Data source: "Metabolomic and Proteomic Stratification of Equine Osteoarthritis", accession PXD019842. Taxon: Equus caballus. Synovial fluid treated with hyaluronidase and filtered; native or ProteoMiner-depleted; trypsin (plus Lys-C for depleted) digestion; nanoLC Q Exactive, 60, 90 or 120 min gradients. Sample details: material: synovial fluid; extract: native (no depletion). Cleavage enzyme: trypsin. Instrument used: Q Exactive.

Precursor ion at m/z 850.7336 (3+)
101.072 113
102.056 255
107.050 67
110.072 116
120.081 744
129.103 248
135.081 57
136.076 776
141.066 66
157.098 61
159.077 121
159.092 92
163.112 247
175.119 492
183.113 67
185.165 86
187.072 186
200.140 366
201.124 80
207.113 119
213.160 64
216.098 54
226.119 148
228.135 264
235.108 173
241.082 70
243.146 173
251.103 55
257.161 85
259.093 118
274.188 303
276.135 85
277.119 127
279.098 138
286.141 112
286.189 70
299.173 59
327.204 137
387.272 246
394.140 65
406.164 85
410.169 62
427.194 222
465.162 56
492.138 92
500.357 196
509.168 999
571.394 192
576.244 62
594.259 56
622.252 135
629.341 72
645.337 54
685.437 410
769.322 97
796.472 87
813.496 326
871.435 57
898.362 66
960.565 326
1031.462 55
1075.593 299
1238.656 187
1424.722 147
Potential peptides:
#1 KNC[Trioxidation]DLFEEVGEYDFQNALIVR (90%)
PTMs: trioxidation on C3 | Formula: C111H168N28O39S | Calculated monoisotopic mass: 2549.1744 Da | Share of listed intensity explained: 77% | Cleavages seen: 17 of 20 | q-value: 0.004 | From protein: Albumin (ALB, P35747) | Species: Equus caballus | Observed mass: 2549.179 Da | Order not fixed by the main ion series: K1-N2, E8-V9, G10-E11
Annotated peaks:
101.072 113 imm(Q)
102.056 255 imm(E)
107.050 67 ?
110.072 116 ?
120.081 744 imm(F)
129.103 248 VG-CO internal
135.081 57 ?
136.076 776 imm(Y)
141.066 66 ?
157.098 61 VG internal
159.077 121 GE-CO internal
159.092 92 ?
163.112 247 ?
175.119 492 y1
183.113 67 ?
185.165 86 IV-CO internal
187.072 186 GE internal
200.140 366 ?
201.124 80 ?
207.113 119 ?
213.160 64 IV internal
216.098 54 ?
226.119 148 b2-NH3
228.135 264 ?
235.108 173 ?
241.082 70 EE-H2O internal
243.146 173 b2
251.103 55 YD-CO internal
257.161 85 y2-NH3
259.093 118 EE internal
274.188 303 y2
276.135 85 FQ internal
277.119 127 FE internal
279.098 138 YD internal
286.141 112 EVG internal
286.189 70 ?
299.173 59 NAL internal
327.204 137 ?
387.272 246 y3
394.140 65 b3
406.164 85 FEE internal
410.169 62 ?
427.194 222 ?
465.162 56 GEYD internal
492.138 92 b4-NH3
500.357 196 y4
509.168 999 b4
571.394 192 y5
576.244 62 ?
594.259 56 a5
622.252 135 b5
629.341 72 ?
645.337 54 ?
685.437 410 y6
769.322 97 b6
796.472 87 y7-NH3
813.496 326 y7
871.435 57 ?
898.362 66 b7
960.565 326 y8
1031.462 55 ?
1075.593 299 y9
1238.656 187 y10
1424.722 147 y12